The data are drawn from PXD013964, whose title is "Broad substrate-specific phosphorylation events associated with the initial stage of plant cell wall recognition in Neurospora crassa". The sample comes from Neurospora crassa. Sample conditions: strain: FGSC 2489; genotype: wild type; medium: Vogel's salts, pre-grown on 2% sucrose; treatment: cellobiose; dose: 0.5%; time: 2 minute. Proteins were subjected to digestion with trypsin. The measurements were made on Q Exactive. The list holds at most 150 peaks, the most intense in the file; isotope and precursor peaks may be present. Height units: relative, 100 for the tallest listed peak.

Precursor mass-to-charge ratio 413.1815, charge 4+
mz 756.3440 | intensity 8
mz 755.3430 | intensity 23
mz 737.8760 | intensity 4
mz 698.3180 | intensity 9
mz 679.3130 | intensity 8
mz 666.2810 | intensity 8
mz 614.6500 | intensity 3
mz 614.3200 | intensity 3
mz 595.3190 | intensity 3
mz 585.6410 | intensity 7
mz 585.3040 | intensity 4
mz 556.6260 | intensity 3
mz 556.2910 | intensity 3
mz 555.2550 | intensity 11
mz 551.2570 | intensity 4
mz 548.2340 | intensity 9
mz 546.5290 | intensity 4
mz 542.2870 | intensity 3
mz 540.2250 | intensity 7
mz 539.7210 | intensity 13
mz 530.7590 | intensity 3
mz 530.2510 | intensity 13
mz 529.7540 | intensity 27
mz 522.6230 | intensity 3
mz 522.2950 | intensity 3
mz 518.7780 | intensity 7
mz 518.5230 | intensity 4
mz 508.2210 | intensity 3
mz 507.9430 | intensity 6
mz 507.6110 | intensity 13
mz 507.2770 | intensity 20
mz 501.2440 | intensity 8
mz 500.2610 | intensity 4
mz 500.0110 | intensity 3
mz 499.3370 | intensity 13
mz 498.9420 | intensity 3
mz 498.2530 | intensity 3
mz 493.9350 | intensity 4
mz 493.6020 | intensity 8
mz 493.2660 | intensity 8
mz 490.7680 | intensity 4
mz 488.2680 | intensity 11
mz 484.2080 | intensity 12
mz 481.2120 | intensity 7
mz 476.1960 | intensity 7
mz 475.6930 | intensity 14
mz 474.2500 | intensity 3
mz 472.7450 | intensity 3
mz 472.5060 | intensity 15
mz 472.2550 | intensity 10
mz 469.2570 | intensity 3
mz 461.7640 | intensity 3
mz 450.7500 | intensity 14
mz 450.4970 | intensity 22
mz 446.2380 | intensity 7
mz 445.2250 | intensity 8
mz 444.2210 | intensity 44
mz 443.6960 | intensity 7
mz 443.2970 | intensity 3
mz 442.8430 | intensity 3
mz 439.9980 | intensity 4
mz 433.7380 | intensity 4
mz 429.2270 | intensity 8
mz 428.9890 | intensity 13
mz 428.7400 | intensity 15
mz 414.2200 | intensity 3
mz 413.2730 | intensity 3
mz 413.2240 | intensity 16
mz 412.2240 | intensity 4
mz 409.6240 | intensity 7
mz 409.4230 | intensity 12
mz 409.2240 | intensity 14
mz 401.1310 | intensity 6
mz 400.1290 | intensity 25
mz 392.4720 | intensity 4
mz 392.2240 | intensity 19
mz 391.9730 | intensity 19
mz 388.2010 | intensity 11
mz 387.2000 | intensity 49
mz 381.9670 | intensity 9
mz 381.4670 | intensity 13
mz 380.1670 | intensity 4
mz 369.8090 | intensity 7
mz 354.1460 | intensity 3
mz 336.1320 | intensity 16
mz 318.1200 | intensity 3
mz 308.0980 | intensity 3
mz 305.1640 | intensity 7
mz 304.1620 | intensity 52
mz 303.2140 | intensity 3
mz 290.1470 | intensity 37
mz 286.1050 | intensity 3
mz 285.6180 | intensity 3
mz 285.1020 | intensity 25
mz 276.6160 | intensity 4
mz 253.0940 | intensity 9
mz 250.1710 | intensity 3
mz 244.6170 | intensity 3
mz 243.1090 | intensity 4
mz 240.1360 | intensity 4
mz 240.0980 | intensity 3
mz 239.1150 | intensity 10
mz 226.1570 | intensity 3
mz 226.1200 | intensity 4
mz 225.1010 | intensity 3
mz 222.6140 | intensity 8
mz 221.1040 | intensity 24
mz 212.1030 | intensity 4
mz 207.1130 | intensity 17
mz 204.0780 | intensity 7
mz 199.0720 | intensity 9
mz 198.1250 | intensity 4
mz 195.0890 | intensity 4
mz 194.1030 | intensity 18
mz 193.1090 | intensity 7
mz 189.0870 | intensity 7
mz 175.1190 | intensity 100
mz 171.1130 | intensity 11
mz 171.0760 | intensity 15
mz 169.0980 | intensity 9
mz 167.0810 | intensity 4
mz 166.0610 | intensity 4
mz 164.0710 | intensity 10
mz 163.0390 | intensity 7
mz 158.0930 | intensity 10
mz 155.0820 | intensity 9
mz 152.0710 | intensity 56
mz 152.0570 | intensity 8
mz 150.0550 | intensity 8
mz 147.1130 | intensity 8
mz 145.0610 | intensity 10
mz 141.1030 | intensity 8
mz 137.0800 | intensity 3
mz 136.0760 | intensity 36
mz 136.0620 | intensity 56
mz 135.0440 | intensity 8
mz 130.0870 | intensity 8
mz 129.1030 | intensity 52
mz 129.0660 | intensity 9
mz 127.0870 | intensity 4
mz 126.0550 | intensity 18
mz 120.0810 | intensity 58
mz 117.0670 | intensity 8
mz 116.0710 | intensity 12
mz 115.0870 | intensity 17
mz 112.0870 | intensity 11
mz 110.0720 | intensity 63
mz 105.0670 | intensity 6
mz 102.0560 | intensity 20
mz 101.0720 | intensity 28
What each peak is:
y1+ +R	175.1190
y2+ +D	290.1470
y3+ +P	387.2000
y3++	194.1030
y4+ +G	444.2210
y4++	222.6140
b2+ +M[+15.9949]H	285.1020
b3+ +D	400.1290
b8++	475.6930
b9++ +Q	539.7210
y1-NH3+	158.0930
y5-NH3+	555.2550
b2-CH4SO+	221.1040
b3-CH4SO+	336.1320
int HNQ	380.1670
int PTTHN	551.2570
int PTTHNQ	679.3130
imm Q	101.0720
imm H	110.0720
imm R-NH3	112.0870
b2+ M+1	286.1050
y3+ M+1	388.2010
b3+ M+1	401.1310
y4+ M+1	445.2250
b8++ M+1	476.1960
b9++ M+1	540.2250
Candidates:
1. M[+15.9949]HDPTTHNQQGPDR | confident, 99%
Chemical formula: C65H100N24O25S | Theoretical neutral mass: 1648.7012 Da | Explained intensity: 31% | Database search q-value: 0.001 | From protein: peptide-methionine (S)-S-oxide reductase (NCU10029, Q7S0E9) | Position in protein: 113-126 | Protein's organism: Neurospora crassa | Neutral mass: 1648.697 Da | Residues the ladder does not order: M1-H2, P4-N8